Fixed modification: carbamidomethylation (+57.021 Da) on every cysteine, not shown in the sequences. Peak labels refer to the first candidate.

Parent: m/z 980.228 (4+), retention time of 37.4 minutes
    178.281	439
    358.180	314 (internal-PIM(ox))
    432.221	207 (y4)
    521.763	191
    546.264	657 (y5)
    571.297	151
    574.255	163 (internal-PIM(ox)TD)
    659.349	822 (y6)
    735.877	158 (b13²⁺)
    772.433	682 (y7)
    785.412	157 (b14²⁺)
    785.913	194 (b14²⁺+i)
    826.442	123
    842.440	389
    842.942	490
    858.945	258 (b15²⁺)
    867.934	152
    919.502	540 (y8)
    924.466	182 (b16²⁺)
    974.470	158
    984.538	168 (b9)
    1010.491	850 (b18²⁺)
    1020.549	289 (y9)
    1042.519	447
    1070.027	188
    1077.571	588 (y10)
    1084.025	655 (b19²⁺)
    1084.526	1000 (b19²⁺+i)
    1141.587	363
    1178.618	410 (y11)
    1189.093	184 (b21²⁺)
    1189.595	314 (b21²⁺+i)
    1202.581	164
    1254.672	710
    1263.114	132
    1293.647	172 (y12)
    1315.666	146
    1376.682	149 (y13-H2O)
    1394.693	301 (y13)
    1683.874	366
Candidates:
#1 LINKETGEVKDQDVFMGDFPIM(ox)TDTGTFIINGAER (confidence 99%)
Mods: oxidation on M22; Molecular formula: C171H269N43O58S2; Monoisotopic mass: 3916.8863 Da; Bonds covered: 18 of 34; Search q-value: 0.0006; Observed mass: 3916.883 Da; Order taken from the database: L1-V9, K10-D13, G17-D18, P20-I21, G32-R35

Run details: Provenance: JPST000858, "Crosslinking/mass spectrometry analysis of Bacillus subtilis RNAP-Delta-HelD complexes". Recorded for this sample: organism: Bacillus subtilis; material: purified RNA polymerase complex; genotype: RNAP from helD and rpoE (delta) deletion strain; treatment: delta and HelD added; extract: SEC-enriched crosslinked peptides; fraction: SEC fraction 5. The sample was digested using trypsin. Instrument of acquisition: Orbitrap Fusion Lumos.